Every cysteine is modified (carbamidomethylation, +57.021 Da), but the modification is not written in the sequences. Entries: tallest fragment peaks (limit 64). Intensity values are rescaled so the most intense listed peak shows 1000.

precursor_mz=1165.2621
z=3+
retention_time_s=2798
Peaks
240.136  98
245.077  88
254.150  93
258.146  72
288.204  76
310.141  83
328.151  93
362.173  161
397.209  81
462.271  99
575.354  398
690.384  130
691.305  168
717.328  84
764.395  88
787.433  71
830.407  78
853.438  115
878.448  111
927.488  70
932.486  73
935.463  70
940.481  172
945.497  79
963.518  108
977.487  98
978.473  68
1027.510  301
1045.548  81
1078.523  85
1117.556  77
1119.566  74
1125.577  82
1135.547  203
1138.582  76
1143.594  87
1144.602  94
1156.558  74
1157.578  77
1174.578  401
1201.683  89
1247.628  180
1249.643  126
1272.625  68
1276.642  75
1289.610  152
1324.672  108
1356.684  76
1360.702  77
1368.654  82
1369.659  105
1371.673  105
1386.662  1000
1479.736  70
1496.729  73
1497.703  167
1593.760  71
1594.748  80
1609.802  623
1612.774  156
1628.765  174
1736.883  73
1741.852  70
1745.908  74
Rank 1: EKGTILYGTPTMFVDVLNQPDFSSYDLSSIR - 90%
Calculated monoisotopic mass: 3492.7123 Da; Explained intensity: 57%; Backbone bonds with an ion: 15 of 30; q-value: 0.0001; Source protein: Medium-chain acyl-CoA ligase ACSF2, mitochondrial (ACSF2, H0VND1); Precursor neutral mass: 3492.764 Da
Peak annotations:
ion	m/z
b2-H2O	240.14
b2	258.15
y2	288.20
int FVD	362.17
y4	462.27
y5	575.35
y6	690.38
b7-H2O	787.43
y7	853.44
y8	940.48
b9	963.52
y17++	978.47
y9	1027.51
b19-H2O++	1045.55
b11-NH3	1144.60
y10-H2O	1156.56
y10	1174.58
y11	1289.61
y12-H2O	1368.65
y12-H2O M+1	1369.66
y12	1386.66
y13-NH3	1497.70
y29-H2O++	1609.80
y14	1628.77
y15	1741.85

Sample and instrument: Organisms in this study: Rattus norvegicus and Cavia porcellus. Experimental condition: run type: fraction series; material: cochlea (whole tissue); health: healthy; extract: SDS-PAGE in-gel trypsin digest; fraction: gel slice 4. Digestion: trypsin. Instrument: Q Exactive (fragmentation by HCD).